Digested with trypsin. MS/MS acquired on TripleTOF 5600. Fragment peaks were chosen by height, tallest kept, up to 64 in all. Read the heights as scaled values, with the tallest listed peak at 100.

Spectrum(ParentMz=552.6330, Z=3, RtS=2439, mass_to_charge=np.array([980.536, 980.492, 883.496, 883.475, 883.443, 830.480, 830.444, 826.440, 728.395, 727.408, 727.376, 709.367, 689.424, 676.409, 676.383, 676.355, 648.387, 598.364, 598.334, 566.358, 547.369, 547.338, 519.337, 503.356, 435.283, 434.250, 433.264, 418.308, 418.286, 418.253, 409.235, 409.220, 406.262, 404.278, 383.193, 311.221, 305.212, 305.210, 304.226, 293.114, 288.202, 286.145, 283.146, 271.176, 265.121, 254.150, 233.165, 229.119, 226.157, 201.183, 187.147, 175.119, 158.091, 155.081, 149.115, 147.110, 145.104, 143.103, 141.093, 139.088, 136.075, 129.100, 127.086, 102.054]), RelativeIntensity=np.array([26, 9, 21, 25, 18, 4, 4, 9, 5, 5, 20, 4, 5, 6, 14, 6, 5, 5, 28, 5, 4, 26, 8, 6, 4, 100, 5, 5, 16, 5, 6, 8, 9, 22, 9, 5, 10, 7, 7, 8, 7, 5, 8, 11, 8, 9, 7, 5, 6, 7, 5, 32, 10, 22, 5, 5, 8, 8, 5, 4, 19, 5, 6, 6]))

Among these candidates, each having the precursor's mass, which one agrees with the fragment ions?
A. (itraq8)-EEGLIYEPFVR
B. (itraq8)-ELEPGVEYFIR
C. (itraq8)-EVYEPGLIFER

B, that is, (itraq8)-ELEPGVEYFIR. The b and y ions that match come to 2 for A, 11 for B and 2 for C.

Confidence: very strong, 99%
Labelled peaks:
imm. E: 102.054
internal-PG-CO: 127.086
imm. Y: 136.075
internal-PG: 155.081
y1-NH3: 158.091
y1: 175.119
internal-VE: 229.119
internal-PGV: 254.150
y2-NH3: 271.176
y2: 288.202
internal-EY: 293.114
intact tag: 305.212
internal-EPGV: 383.193
a1: 406.262
y3-NH3: 418.253
b1: 434.250
a2: 519.337
b2: 547.338
y4: 598.334
a3: 648.387
b3: 676.383
y5-H2O: 709.367
y5: 727.376
y6: 826.440
b5: 830.444
y7: 883.475
y8: 980.536